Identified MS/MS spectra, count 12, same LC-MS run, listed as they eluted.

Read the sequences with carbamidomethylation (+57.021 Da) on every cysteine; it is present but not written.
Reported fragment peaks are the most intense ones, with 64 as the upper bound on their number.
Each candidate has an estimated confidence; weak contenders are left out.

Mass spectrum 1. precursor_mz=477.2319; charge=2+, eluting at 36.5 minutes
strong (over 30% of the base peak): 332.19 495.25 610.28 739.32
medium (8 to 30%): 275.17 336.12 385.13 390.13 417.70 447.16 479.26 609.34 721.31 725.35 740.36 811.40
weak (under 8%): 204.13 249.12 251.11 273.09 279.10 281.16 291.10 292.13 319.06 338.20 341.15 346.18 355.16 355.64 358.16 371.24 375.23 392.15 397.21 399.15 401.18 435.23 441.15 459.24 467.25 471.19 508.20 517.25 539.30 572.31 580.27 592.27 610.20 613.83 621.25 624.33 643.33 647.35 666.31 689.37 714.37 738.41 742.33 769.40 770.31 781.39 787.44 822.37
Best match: TLEDYGAGK
Assignment confidence: 99%
Molecular formula: C41H64N10O16
Calculated monoisotopic mass: 952.4502 Da
Precursor mass error: -1.0 ppm
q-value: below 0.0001
Protein match: Sideroflexin fsf1 (fsf1, O13793)
Location: 45-53
Taxon: Schizosaccharomyces pombe
Matched peaks: 204.13 [y2] | 275.17 [y3] | 292.13 [int. YGA] | 332.19 [y4] | 358.16 [int. LED] | 417.70 [y8-H2O(2+)] | 495.25 [y5] | 592.27 [y6-H2O] | 610.28 [y6] | 721.31 [y7-H2O] | 739.32 [y7]

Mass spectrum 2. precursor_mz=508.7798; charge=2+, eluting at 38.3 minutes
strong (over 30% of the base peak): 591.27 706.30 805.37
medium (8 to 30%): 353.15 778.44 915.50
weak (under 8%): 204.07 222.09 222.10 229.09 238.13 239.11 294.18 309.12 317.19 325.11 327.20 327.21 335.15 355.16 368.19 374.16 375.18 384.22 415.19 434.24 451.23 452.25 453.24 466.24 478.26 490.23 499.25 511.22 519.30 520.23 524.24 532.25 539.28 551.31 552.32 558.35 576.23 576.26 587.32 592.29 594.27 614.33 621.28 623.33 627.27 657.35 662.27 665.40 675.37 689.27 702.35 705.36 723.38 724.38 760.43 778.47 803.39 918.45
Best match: THNLVGTFK
Assignment confidence: 99%
Molecular formula: C46H73N13O13
Calculated monoisotopic mass: 1015.5451 Da
Precursor mass error: -0.0 ppm
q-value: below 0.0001
Protein match: Probable mitochondrial import receptor subunit tom70 (tom70, O14217)
Location: 349-357
Taxon: Schizosaccharomyces pombe
Matched peaks: 239.11 [b2] | 294.18 [y2] | 335.15 [b3-H2O] | 353.15 [b3] | 434.24 [y4-H2O] | 452.25 [y4] | 466.24 [b4] | 551.31 [y5] | 705.36 [b7-H2O] | 723.38 [b7] | 760.43 [y7-H2O] | 778.44 [y7] | 915.50 [y8]
Probably mixed in: VIVDAETDR, 2+, precursor 509.26. Ions: 520.23 [y4] | 591.27 [y5] | 706.30 [y6] | 805.37 [y7] | 918.45 [y8]

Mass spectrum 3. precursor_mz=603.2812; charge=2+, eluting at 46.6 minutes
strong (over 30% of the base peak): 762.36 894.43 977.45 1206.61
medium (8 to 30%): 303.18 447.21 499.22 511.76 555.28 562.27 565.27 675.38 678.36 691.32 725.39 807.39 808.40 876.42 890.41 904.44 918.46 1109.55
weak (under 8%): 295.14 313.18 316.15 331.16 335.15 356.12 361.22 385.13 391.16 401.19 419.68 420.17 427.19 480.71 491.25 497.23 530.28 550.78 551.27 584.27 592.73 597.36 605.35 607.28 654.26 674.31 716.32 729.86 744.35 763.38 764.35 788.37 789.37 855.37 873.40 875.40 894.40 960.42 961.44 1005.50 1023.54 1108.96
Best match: DISQAENLCR
Assignment confidence: 99%
Molecular formula: C47H80N16O19S
Calculated monoisotopic mass: 1204.5506 Da
Precursor mass error: -2.3 ppm
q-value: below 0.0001
Protein match: Probable mitochondrial import receptor subunit tom70 (tom70, O14217)
Location: 539-548
Taxon: Schizosaccharomyces pombe
Matched peaks: 316.15 [b3] | 335.15 [y2] | 427.19 [b4-NH3] | 480.71 [y8-NH3(2+)] | 497.23 [b5-H2O] | 562.27 [y4] | 691.32 [y5] | 744.35 [y6-H2O] | 762.36 [y6] | 873.40 [y7-NH3] | 890.41 [y7] | 960.42 [y8-NH3] | 977.45 [y8]

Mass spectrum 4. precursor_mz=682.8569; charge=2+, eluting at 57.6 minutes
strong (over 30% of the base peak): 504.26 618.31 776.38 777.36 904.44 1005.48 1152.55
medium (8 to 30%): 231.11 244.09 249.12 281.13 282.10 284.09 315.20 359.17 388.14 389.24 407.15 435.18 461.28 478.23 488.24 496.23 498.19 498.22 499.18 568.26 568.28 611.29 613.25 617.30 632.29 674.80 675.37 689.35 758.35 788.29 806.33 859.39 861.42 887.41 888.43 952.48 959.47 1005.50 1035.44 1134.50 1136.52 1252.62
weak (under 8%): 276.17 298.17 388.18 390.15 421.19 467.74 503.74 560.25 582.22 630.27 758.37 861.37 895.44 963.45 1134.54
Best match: IVFTQSANDLEK
Assignment confidence: 99%
Molecular formula: C60H97N15O21
Calculated monoisotopic mass: 1363.6983 Da
Precursor mass error: +0.7 ppm
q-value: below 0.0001
Protein match: CRAL-TRIO domain-containing protein C589.09, mitochondrial (SPAC589.09, Q9HDZ5)
Location: 267-278
Taxon: Schizosaccharomyces pombe
Matched peaks: 388.14 [int. SAND] | 388.18 [int. TQSA] | 389.24 [y3] | 461.28 [b4] | 504.26 [y4] | 568.26 [y10-NH3(2+)] | 617.30 [y11-H2O(2+)] | 618.31 [y5] | 689.35 [y6] | 758.37 [y7-H2O] | 776.38 [y7] | 887.41 [y8-NH3] | 904.44 [y8] | 1005.48 [y9] | 1134.54 [y10-H2O] | 1152.55 [y10]

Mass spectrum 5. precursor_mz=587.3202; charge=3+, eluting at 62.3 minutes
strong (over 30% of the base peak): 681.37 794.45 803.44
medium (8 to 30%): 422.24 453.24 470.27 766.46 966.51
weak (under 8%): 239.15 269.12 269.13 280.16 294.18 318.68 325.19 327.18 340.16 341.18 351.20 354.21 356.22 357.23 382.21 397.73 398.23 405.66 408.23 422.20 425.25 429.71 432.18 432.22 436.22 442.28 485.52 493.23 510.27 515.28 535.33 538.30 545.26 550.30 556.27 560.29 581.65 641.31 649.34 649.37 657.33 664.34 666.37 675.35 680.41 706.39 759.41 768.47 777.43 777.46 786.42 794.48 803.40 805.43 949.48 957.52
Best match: KQVNPNIYPGNIAGFK
Assignment confidence: 99%
Molecular formula: C81H126N22O22
Calculated monoisotopic mass: 1758.9417 Da
Precursor mass error: -1.7 ppm
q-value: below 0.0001
Protein match: Probable mitochondrial phosphate carrier protein (SPBC1703.13c, Q9P7V8)
Location: 51-66
Taxon: Schizosaccharomyces pombe
Matched peaks: 239.15 [b2-H2O] | 269.12 [int. PGN] | 294.18 [y2] | 325.19 [y6(2+)] | 341.18 [b6(2+)] | 351.20 [y3] | 382.21 [int. PGNI] | 397.73 [b7(2+)] | 422.24 [y4] | 442.28 [a4] | 453.24 [b4-NH3] | 470.27 [b4] | 510.27 [int. PGNIAG] | 535.33 [y5] | 550.30 [b5-NH3] | 581.65 [parent-NH3(3+)] | 649.37 [y6] | 664.34 [b6-NH3] | 681.37 [b6] | 706.39 [y7] | 766.46 [a7] | 777.43 [b7-NH3] | 786.42 [y8-NH3] | 794.45 [b7] | 803.44 [y8] | 949.48 [y9-NH3] | 957.52 [b8] | 966.51 [y9]

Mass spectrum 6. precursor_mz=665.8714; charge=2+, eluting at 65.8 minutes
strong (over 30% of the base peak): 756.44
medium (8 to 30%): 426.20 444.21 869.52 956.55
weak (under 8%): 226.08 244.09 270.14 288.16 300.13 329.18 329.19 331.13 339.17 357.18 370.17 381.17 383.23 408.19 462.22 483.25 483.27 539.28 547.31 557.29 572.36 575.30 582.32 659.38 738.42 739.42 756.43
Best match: SSSISIPSNALVR
Assignment confidence: 90%
Molecular formula: C56H99N17O20
Calculated monoisotopic mass: 1329.7252 Da
Precursor mass error: +2.3 ppm
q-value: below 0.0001
Protein match: Large ribosomal subunit protein mL38 (mrpl35, O14341)
Location: 243-255
Taxon: Schizosaccharomyces pombe
Matched peaks: 244.09 [b3-H2O] | 288.16 [int. SSI] | 357.18 [b4-H2O] | 370.17 [int. PSNA] | 444.21 [b5-H2O] | 462.22 [b5] | 483.25 [int. PSNAL] | 547.31 [a6] | 557.29 [b6-H2O] | 572.36 [y5] | 575.30 [b6] | 659.38 [y6] | 738.42 [y7-H2O] | 739.42 [y7-NH3] | 756.44 [y7] | 869.52 [y8] | 956.55 [y9]

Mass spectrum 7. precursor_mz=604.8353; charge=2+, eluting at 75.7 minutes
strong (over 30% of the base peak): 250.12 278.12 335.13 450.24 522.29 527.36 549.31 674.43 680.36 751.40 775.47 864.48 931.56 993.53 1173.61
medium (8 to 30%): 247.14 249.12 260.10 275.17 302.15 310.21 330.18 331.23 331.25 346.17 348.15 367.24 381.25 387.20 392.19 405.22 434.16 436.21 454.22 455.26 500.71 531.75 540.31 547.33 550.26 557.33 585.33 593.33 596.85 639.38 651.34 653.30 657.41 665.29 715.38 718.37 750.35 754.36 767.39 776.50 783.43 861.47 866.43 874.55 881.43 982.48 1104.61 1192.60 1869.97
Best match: NYGVTFPVLAK
Assignment confidence: 99%
Molecular formula: C58H89N13O15
Calculated monoisotopic mass: 1207.6601 Da
Precursor mass error: -3.4 ppm
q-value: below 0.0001
Protein match: Glutathione peroxidase-like peroxiredoxin gpx1 (gpx1, O59858)
Location: 85-95
Taxon: Schizosaccharomyces pombe
Matched peaks: 250.12 [a2] | 260.10 [b2-H2O] | 278.12 [b2] | 310.21 [int. PVL] | 331.23 [y3] | 335.13 [b3] | 381.25 [int. PVLA] | 405.22 [int. GVTF] | 527.36 [y5] | 665.29 [b6-NH3] | 674.43 [y6] | 775.47 [y7] | 874.55 [y8] | 931.56 [y9]

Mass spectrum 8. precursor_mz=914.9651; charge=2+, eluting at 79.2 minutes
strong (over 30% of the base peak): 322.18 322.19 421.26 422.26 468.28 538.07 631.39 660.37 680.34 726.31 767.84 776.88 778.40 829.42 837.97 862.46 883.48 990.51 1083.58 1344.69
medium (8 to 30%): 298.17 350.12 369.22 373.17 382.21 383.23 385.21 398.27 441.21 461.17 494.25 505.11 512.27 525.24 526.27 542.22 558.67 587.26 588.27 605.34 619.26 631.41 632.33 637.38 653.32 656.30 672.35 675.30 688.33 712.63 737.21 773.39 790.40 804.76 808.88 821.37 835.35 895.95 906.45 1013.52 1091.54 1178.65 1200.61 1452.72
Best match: TLYM(ox)SGGIQACPIVFR
Assignment confidence: 90%
Molecular formula: C81H129N21O23S2
Calculated monoisotopic mass: 1827.9012 Da
Precursor mass error: +7.9 ppm
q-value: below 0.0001
Protein match: Pyruvate dehydrogenase E1 component subunit beta, mitochondrial (pdb1, Q09171)
Location: 135-150
Taxon: Schizosaccharomyces pombe
Matched peaks: 322.19 [y2] | 421.26 [y3] | 525.24 [b4] | 631.39 [y5] | 726.31 [b7] | 821.37 [b8-H2O] | 862.46 [y7] | 906.45 [parent-NH3(2+)] | 990.51 [y8] | 1200.61 [y11-NH3]

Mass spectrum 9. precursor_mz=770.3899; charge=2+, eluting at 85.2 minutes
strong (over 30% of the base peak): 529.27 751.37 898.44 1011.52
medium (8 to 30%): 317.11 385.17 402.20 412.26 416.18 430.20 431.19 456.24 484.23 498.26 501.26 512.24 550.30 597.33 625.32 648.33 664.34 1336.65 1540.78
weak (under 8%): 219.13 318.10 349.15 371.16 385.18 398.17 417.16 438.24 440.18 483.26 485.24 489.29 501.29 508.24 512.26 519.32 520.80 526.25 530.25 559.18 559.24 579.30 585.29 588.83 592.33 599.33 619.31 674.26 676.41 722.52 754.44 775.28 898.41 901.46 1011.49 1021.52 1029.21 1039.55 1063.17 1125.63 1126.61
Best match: VSDNLLFSNFVER
Assignment confidence: 99%
Molecular formula: C69H106N18O22
Calculated monoisotopic mass: 1538.7729 Da
Precursor mass error: -5.0 ppm
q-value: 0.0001
Protein match: eIF-2-alpha kinase activator gcn1 (gcn1, Q10105)
Location: 580-592
Taxon: Schizosaccharomyces pombe
Matched peaks: 317.11 [int. SDN] | 349.15 [int. FSN] | 398.17 [b4-H2O] | 416.18 [b4] | 430.20 [int. SDNL] | 501.26 [a5] | 512.24 [b5-NH3] | 529.27 [b5] | 550.30 [y4] | 625.32 [b6-NH3] | 664.34 [y5] | 751.37 [y6] | 898.44 [y7] | 1011.52 [y8] | 1336.65 [y11-NH3]

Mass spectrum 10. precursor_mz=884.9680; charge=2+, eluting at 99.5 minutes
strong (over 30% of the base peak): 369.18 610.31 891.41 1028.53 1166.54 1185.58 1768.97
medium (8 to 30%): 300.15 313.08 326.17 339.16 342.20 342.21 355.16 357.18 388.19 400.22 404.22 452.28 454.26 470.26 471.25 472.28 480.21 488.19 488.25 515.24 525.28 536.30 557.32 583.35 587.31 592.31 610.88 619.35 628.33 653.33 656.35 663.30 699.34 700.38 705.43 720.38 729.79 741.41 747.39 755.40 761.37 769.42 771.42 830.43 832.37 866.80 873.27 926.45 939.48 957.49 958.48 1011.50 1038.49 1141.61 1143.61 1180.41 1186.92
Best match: LDIASQIAQELDDPLK
Assignment confidence: 90%
Molecular formula: C77H129N19O28
Calculated monoisotopic mass: 1767.9254 Da
Precursor mass error: -2.3 ppm
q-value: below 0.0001
Protein match: Probable coatomer subunit beta' (sec27, O42937)
Location: 654-669
Taxon: Schizosaccharomyces pombe
Matched peaks: 300.15 [int. DIA] | 326.17 [int. DPL] | 342.20 [b3] | 400.22 [int. IASQ] | 454.26 [y4-H2O] | 472.28 [y4] | 587.31 [y5] | 610.31 [b6-H2O] | 628.33 [b6] | 700.38 [y6] | 741.41 [b7] | 939.48 [y8-H2O] | 957.49 [y8] | 1011.50 [y9-NH3] | 1028.53 [y9] | 1141.61 [y10]

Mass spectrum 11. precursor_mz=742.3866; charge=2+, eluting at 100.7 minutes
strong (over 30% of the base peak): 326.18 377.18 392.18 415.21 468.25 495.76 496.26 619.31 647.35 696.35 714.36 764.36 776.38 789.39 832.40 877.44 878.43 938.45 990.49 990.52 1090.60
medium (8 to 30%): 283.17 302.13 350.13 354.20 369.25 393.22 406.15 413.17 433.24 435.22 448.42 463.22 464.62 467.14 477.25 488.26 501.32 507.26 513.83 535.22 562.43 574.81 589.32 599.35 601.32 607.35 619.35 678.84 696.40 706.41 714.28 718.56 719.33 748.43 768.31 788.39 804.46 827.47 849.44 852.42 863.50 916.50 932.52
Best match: ITEALADYLVGVGY
Assignment confidence: 90%
Molecular formula: C69H106N14O22
Calculated monoisotopic mass: 1482.7606 Da
Precursor mass error: -1.3 ppm
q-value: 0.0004
Protein match: Profilin (cdc3, P39825)
Location: 114-127
Taxon: Schizosaccharomyces pombe
Matched peaks: 326.18 [b3-H2O] | 369.25 [int. LVGV] | 392.18 [int. DYL] | 415.21 [b4] | 463.22 [int. LADY] | 599.35 [b6] | 607.35 [y6] | 696.35 [b7-H2O] | 714.36 [b7] | 849.44 [a8] | 877.44 [b8] | 938.45 [y9-H2O] | 990.52 [b9]

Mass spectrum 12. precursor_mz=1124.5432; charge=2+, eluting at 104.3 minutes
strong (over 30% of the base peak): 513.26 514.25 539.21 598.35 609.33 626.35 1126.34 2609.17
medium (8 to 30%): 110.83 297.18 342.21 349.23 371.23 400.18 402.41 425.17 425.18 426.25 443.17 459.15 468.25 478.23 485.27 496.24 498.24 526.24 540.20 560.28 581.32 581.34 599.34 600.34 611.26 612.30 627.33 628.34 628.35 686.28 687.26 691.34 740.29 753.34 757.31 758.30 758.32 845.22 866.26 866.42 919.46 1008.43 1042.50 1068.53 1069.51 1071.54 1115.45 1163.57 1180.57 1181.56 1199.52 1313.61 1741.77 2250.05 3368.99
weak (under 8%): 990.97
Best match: DLLNGIPEDTPNVLAFNNYE
Assignment confidence: 90%
Molecular formula: C100H150N24O35
Calculated monoisotopic mass: 2247.0695 Da
Precursor mass error: +1.0 ppm
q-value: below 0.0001
Protein match: Subtilase-type proteinase psp3 (psp3, Q9UTS0)
Location: 432-451
Taxon: Schizosaccharomyces pombe
Matched peaks: 425.17 [y3] | 443.17 [int. PEDT] | 485.27 [a5] | 496.24 [b5-NH3] | 513.26 [b5] | 539.21 [y4] | 598.35 [a6] | 609.33 [b6-NH3] | 626.35 [b6] | 686.28 [y5] | 740.29 [y6-NH3] | 757.31 [y6] | 1068.53 [b10] | 1180.57 [y10]

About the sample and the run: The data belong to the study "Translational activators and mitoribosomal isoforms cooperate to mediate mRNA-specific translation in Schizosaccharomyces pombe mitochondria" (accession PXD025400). Sample species: Schizosaccharomyces pombe 927. Recorded for this sample: material: mitochondria; extract: anti-cMyc immunoprecipitate. Enzyme: trypsin. Acquisition instrument: timsTOF Pro.